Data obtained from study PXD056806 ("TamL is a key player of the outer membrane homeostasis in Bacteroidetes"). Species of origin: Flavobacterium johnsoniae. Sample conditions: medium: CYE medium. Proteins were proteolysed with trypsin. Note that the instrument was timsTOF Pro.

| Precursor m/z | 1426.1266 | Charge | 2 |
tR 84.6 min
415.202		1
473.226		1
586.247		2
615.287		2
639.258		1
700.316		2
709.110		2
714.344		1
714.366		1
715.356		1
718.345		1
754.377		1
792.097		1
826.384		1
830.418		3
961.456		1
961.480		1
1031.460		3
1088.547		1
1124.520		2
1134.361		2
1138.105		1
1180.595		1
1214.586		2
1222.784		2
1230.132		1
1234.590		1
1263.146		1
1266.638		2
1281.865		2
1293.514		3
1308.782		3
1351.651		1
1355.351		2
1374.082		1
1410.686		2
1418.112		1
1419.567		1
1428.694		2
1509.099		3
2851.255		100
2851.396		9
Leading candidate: NAFVGNNIMYSFTTEMGMEVYYNR
Est. probability: 0.90
Mods: none
Chemical formula: C126H183N31O39S3
Share of listed intensity explained: 65%
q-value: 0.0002
Observed mass: 2850.239 Da
Order taken from the database: N1-I8, S11-M16, G17-E19, Y21-R24
Fragment ions: b4-NH3+ (415.202), y4+ (615.287), y5+ (714.366), y6-NH3+ (826.384), b8+ (830.418), b9+ (961.456), y8+ (1031.460), b10+ (1124.520), p+ (2851.255)